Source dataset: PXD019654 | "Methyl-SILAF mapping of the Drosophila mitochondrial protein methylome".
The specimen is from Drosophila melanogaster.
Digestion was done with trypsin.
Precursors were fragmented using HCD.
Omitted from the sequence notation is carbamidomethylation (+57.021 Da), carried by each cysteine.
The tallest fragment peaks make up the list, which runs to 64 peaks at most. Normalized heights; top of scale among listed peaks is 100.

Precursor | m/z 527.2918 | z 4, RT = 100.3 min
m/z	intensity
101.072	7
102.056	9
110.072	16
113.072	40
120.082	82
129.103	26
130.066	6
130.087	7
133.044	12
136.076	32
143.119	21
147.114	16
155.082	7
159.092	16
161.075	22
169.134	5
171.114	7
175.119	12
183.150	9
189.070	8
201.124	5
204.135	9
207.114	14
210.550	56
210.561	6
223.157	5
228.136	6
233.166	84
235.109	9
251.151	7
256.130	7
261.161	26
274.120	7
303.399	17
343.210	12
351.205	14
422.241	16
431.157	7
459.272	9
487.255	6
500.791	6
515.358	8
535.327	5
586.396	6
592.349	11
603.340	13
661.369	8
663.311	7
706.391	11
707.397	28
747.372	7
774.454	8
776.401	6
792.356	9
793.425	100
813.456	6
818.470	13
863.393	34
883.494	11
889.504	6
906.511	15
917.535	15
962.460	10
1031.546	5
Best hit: AKLNSFICPGTPIGGLHPAR, 0.90
Mods: only the fixed ones | Chemical formula: C94H152N28O25S | Monoisotopic mass: 2105.1204 Da | Precursor error: +8.4 ppm | Share of listed intensity explained: 21% | Precursor neutral mass: 2105.138 Da | Residues the ladder does not order: A1-F6, C8-P9, G10-T11, P12-I13, G14-H17, P18-A19
Explained peaks:
- immonium F, 120.082
- y7, 707.397
- immonium H, 110.072
- y9, 917.535
- y3, 343.210
- y1, 175.119
- immonium C(cam), 133.044
- y9 2+, 459.272
- b7, 774.454
- b6, 661.369
- y10-H2O 2+, 500.791
- b9, 1031.546
Probable second peptide in the scan: GMEDWVAESEHYK, 3+, precursor 527.56. Ions: y1 147.114, b2 189.070, y5 663.311, y6 792.356, y7 863.393, y8 962.460